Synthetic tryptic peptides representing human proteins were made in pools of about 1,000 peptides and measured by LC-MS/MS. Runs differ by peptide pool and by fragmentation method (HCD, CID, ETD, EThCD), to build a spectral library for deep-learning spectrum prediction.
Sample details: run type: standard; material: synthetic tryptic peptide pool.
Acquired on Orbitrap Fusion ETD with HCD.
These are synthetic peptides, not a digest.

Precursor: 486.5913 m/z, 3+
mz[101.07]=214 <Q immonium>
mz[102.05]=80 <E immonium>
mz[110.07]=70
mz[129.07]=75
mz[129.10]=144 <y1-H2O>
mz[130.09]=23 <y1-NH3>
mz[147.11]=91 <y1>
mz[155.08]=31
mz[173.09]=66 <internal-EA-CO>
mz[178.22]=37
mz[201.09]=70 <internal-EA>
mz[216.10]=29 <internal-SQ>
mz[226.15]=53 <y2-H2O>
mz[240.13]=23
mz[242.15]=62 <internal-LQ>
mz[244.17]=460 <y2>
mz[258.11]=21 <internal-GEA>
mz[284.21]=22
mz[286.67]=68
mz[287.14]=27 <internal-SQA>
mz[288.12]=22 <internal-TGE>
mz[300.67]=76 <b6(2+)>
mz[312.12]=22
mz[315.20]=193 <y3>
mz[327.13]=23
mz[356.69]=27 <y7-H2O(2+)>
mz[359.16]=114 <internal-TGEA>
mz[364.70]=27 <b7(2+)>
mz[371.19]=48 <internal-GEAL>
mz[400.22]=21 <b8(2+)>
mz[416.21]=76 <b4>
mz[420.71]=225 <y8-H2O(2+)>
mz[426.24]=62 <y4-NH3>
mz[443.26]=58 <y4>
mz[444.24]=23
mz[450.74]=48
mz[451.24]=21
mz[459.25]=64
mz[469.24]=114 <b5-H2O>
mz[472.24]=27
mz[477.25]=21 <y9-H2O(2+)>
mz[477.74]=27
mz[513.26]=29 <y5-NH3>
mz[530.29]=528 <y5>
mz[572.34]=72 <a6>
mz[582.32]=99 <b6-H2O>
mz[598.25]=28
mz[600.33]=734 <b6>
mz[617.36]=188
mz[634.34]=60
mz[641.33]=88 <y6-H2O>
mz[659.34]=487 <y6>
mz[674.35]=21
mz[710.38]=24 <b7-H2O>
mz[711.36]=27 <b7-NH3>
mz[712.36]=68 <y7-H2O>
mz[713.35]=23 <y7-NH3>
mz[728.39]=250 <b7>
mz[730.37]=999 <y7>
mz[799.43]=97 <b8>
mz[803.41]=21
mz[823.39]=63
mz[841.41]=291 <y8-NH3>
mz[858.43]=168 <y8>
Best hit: KTGEALQAESQAPK
How sure: very strong
Mods: none
Matched intensity: 87%
Cleavage: one end was not made by the enzyme
Residues the ladder does not order: K1-E4, A5-L6